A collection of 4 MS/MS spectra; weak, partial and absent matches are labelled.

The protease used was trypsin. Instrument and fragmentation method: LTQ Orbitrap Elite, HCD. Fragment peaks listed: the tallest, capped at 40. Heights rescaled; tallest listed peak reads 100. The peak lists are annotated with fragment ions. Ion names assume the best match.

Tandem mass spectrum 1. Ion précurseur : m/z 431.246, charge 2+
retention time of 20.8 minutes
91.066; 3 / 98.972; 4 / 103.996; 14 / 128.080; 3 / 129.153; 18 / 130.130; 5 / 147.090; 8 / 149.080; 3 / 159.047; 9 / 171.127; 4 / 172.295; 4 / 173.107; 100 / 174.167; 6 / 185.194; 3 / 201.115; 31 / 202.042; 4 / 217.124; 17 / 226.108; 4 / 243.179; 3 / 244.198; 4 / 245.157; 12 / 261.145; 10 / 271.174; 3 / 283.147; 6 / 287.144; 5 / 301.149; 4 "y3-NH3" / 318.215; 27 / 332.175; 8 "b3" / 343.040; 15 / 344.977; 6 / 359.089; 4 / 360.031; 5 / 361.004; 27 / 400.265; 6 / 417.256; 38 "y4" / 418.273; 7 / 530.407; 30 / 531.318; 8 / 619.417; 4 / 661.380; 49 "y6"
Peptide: SLMIVGNK, probability 0.90
Theoretical neutral mass: 860.4790 Da

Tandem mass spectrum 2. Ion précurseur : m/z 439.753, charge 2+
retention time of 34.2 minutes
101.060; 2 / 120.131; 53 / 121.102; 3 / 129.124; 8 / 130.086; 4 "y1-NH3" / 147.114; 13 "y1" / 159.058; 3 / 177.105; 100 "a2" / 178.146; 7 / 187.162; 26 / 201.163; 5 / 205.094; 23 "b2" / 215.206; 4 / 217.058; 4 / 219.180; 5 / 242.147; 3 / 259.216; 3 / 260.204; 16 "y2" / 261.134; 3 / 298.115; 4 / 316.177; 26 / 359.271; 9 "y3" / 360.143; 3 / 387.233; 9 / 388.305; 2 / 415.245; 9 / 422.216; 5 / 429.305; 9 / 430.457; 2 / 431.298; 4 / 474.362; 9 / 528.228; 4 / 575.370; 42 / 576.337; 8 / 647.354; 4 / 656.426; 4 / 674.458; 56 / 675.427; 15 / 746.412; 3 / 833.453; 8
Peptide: GFVTDVLK, probability 0.99
Theoretical neutral mass: 877.4909 Da

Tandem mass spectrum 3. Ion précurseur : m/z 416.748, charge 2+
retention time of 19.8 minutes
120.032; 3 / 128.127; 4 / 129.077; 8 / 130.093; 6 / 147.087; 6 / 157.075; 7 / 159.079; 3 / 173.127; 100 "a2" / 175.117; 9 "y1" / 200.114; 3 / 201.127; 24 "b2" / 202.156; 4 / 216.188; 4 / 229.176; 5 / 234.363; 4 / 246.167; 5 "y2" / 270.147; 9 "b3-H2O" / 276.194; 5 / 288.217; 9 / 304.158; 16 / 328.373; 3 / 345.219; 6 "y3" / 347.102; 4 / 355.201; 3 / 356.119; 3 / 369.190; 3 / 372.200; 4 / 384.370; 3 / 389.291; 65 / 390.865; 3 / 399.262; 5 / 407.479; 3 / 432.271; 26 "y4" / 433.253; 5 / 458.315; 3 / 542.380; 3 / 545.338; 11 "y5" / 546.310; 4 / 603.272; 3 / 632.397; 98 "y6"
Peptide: SISISVAR, probability 0.85; or anything else, probability 0.15
Theoretical neutral mass: 831.4814 Da

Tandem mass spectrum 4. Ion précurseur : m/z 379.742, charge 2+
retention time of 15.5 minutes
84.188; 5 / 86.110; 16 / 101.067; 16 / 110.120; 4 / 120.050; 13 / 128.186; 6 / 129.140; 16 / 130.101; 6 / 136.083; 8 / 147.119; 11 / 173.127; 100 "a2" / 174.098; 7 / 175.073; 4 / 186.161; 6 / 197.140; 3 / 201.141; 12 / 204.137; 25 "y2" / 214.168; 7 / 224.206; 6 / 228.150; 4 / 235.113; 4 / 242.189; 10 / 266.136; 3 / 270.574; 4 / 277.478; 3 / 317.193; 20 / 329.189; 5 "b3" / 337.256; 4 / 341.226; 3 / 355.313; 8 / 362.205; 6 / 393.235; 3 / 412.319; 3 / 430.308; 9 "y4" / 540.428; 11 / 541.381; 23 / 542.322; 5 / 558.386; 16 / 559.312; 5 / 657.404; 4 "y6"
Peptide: TVQLIGK, probability 0.45; or anything else, probability 0.55